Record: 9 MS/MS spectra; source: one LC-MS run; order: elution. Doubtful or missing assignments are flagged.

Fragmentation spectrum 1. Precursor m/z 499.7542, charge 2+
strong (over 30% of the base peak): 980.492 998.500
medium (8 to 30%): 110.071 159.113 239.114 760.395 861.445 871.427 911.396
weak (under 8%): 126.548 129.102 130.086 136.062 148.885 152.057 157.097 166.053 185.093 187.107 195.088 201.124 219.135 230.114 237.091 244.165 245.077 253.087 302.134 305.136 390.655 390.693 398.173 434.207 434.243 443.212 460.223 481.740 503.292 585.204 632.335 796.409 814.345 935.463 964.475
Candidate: HTQEAGRSL (prob. 0.99)
PTMs: none
Matched intensity: 51%
Cleavages seen: 6 of 8
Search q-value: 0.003
Fragment matches: 110.071 immonium H, 201.124 y2-H2O, 219.135 y2, 239.114 b2, 390.693 b7²⁺, 434.207 b8²⁺, 503.292 y5, 632.335 y6, 760.395 y7, 861.445 y8, 998.500 precursor

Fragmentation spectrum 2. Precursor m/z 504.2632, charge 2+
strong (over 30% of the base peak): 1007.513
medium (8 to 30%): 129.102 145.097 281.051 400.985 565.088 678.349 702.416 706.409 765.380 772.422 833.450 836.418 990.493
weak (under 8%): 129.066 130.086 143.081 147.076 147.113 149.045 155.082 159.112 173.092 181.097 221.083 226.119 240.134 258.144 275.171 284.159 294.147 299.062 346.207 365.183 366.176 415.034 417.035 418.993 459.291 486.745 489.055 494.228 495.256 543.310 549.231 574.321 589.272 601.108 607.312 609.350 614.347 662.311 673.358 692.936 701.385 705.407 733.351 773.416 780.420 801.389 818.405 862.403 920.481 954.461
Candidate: SSMKDLAQK (prob. 0.99)
PTMs: none
Matched intensity: 42%
Cleavages seen: 8 of 8
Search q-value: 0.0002
Fragment matches: 129.102 y1-H2O, 130.086 y1-NH3, 147.076 a2, 147.113 y1, 258.144 y2-NH3, 275.171 y2, 346.207 y3, 459.291 y4, 495.256 precursor-H2O²⁺, 549.231 b5, 574.321 y5, 662.311 b6, 702.416 y6, 733.351 b7, 833.450 y7, 920.481 y8, 1007.513 precursor
Probably mixed in: ATASAIEAM[+15.9949]K/2 at m/z 504.76, with 173.092 b2, 294.147 y2, 365.183 y3, 494.228 y4, 607.312 y5, 678.349 y6, 765.380 y7, 836.418 y8

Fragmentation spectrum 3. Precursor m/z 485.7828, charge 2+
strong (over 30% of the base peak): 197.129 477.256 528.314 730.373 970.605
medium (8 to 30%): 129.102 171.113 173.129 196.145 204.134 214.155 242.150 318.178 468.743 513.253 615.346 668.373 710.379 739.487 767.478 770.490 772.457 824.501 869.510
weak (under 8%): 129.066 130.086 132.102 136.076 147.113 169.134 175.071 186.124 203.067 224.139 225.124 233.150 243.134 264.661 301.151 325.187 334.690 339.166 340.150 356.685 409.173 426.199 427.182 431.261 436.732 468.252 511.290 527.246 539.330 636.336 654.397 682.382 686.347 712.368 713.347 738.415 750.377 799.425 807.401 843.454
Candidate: TPPKSQVTL (prob. 0.90)
PTMs: none
Matched intensity: 8%
Cleavages seen: 5 of 8
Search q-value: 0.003
Fragment matches: 132.102 y1, 171.113 a2, 233.150 y2, 511.290 b5, 738.415 b7, 772.457 y7, 869.510 y8
Probably mixed in: QIDSPLNGK/2 at m/z 486.26, with 147.113 y1, 204.134 y2, 242.150 b2, 318.178 y3, 431.261 y4, 528.314 y5, 615.346 y6, 730.373 y7, 843.454 y8

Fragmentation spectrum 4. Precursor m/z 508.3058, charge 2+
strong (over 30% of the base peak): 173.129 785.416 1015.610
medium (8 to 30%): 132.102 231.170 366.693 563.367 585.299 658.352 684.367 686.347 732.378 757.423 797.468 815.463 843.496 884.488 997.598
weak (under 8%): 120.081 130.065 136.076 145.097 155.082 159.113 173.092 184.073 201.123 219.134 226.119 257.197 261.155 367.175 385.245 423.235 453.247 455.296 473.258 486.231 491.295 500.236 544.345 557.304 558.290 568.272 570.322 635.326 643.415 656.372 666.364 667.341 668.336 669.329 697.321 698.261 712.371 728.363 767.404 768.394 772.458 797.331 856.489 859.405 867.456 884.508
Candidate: RPVPLPHSL (prob. 0.60)
Fragment matches: 132.102 y1, 201.123 y2-H2O, 219.134 y2, 453.247 y4, 563.367 b5, 884.508 b8, 1015.610 precursor

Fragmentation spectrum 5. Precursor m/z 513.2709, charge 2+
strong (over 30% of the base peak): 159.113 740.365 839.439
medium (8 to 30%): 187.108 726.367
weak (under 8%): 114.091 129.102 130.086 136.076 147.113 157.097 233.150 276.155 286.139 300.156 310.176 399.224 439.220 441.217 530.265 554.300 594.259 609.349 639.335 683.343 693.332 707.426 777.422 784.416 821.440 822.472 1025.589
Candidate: SVVGELMYK (prob. 0.99)
PTMs: none
Matched intensity: 85%
Cleavages seen: 7 of 8
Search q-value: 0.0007
Fragment matches: 129.102 y1-H2O, 130.086 y1-NH3, 136.076 immonium Y, 147.113 y1, 157.097 internal VG, 159.113 a2, 187.108 b2, 286.139 internal VGE, 300.156 internal GEL, 310.176 y2, 399.224 internal VGEL, 441.217 y3, 554.300 y4, 683.343 y5, 740.365 y6, 839.439 y7

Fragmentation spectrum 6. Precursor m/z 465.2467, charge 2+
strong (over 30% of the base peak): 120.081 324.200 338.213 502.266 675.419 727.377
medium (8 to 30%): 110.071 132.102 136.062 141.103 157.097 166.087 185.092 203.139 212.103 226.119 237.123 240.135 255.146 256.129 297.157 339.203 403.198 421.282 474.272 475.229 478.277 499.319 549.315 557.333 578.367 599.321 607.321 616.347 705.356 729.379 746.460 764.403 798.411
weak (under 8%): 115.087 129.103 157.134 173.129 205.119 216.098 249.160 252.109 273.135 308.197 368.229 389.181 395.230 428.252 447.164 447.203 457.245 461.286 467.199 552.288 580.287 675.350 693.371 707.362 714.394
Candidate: SQGGHILAF (prob. 0.90)
PTMs: none
Matched intensity: 14%
Cleavages seen: 5 of 8
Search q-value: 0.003
Fragment matches: 110.071 immonium H, 120.081 immonium F, 166.087 y1, 216.098 b2, 237.123 y2, 467.199 b5, 552.288 a6, 580.287 b6, 675.350 b7-H2O, 693.371 b7, 714.394 y7, 764.403 b8

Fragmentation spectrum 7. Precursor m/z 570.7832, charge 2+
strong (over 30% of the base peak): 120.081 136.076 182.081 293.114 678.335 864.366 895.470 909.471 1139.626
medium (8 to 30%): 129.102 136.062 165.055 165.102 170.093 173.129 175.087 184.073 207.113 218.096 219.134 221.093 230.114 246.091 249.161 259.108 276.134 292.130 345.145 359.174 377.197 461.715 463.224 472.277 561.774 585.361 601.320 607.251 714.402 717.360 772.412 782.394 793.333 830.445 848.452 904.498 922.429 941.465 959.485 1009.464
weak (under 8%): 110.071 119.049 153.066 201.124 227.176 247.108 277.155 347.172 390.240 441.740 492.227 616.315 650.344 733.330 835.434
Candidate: NMLKETLEY (prob. 0.99)
PTMs: none
Matched intensity: 28%
Cleavages seen: 6 of 8
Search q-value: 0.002
Fragment matches: 136.076 immonium Y, 182.081 y1, 218.096 a2, 246.091 b2, 293.114 y2-H2O, 359.174 b3, 472.277 internal LKET, 561.774 precursor-H2O²⁺, 616.315 b5, 717.360 b6, 782.394 y6, 830.445 b7, 895.470 y7, 959.485 b8

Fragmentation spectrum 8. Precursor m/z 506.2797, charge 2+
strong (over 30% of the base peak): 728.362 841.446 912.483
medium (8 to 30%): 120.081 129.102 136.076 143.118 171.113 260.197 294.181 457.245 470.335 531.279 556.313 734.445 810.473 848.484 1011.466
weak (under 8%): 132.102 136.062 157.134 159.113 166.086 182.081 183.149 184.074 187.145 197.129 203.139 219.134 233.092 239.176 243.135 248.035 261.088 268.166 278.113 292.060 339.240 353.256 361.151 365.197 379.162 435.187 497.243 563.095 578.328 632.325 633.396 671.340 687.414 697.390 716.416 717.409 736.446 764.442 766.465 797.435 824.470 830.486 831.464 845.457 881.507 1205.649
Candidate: VAIGDVYFK (prob. 0.99)
PTMs: none
Matched intensity: 55%
Cleavages seen: 7 of 8
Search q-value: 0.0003
Fragment matches: 120.081 immonium F, 129.102 y1-H2O, 136.076 immonium Y, 143.118 a2, 171.113 b2, 294.181 y2, 435.187 internal GDVY, 457.245 y3, 556.313 y4, 671.340 y5, 728.362 y6, 841.446 y7, 912.483 y8
Probably mixed in: YNTYPIKL/2 at m/z 506.28, with 132.102 y1, 260.197 y2, 278.113 b2, 379.162 b3, 470.335 y4, 633.396 y5, 734.445 y6, 848.484 y7

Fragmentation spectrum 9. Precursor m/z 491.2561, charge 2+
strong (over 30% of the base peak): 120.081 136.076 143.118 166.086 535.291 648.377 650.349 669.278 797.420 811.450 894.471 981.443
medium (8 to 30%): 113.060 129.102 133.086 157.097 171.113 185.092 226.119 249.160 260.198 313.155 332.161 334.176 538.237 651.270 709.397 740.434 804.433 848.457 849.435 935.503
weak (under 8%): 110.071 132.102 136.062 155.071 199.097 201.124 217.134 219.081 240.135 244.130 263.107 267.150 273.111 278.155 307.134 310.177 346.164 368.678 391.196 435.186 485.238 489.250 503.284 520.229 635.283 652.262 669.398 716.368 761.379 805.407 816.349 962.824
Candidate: SPFFQDKL (prob. 0.99)
PTMs: none
Matched intensity: 28%
Cleavages seen: 6 of 7
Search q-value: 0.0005
Fragment matches: 120.081 immonium F, 132.102 y1, 157.097 a2, 185.092 b2, 260.198 y2, 332.161 b3, 503.284 y4, 635.283 internal PFFQD, 650.349 y5, 797.420 y6, 894.471 y7

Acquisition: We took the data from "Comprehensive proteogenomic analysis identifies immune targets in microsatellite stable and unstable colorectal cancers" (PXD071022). Sample species: Homo sapiens. Experimental condition: material: primary tumor tissue (colon); clinical group: gastrointestinal stromal tumor; extract: HLA class I peptides (W6/32 immunoprecipitation). Sample preparation did not include digestion with a protease. Instrument for these spectra: Orbitrap Ascend.